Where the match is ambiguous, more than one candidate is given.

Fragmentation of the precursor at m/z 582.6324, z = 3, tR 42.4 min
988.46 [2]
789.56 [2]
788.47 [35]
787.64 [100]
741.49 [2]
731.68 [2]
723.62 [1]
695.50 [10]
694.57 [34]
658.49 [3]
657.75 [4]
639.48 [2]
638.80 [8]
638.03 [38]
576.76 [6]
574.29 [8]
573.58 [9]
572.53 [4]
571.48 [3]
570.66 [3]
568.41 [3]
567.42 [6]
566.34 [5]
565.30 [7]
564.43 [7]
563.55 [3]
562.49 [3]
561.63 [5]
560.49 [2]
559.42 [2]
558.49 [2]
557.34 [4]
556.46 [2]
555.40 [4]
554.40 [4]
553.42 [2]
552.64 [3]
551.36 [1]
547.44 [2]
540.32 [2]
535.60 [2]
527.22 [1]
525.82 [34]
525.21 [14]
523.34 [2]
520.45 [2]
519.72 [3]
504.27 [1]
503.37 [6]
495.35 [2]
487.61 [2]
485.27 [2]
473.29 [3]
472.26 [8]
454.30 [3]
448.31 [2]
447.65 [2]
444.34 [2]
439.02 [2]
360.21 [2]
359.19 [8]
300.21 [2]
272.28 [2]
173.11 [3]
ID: TAWILGVYC[Carbamidomethyl]RTYSR (prob. 0.90)
Modifications: carbamidomethylation on C9 | Monoisotopic mass: 1744.8719 Da | Mass error: +2.0 ppm | Intensity explained: 50% | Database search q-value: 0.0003 | Residues whose order the peaks leave open: T1-A2, L5-V7, Y8-R14
Labelled peaks:
787.64 y12(2+)
638.03 y10(2+)
694.57 y11(2+)
525.21 y12(3+)
472.26 b4
359.19 b3
503.37 y7(2+)
567.42 b5-H2O
473.29 b4 M+1
173.11 b2
454.30 b4-H2O
360.21 b3 M+1

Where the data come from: Sample conditions: run type: standard; material: synthetic tryptic peptide pool. The mass spectrometer used was Orbitrap Fusion ETD, with CID as the fragmentation method. Fragment tolerance: 0.5 m/z. The peptides are synthetic standards.